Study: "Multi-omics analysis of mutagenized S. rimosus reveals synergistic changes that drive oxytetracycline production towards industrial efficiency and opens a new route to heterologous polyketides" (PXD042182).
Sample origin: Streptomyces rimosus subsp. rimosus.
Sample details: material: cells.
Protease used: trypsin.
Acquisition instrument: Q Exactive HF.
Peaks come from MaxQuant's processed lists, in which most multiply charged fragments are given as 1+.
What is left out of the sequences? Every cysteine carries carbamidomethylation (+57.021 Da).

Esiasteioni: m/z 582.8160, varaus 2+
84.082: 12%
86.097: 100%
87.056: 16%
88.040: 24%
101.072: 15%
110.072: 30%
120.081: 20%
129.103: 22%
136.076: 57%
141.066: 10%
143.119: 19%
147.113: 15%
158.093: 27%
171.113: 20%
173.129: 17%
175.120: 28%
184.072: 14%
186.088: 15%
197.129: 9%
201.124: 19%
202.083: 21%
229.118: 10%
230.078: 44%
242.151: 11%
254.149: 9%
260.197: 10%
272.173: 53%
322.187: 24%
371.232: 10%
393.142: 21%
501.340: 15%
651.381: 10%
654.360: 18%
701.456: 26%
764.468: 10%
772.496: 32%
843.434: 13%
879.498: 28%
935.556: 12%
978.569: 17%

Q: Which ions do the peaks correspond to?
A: {"y1 +K": 147.11, "y2 +L": 260.20, "y4 +LQ": 501.34, "y6 +SL": 701.46, "y7 +A": 772.50, "y8 +Y": 935.56, "b2 +ND": 230.08, "b3 +Y": 393.14, "y1-H2O": 129.10, "y3-NH3": 371.23, "a1": 87.06, "a2": 202.08, "internal SL-CO": 173.13, "internal SL": 201.12, "internal LQ": 242.15, "imm K-NH3": 84.08, "imm L/I": 86.10, "imm D": 88.04, "imm Q": 101.07, "imm Y": 136.08}

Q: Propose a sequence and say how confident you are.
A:
  NDYASLLQLK	0.99

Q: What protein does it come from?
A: Trehalase (SRIMR7_32315, A0ABY3Z963), residues 390 to 399.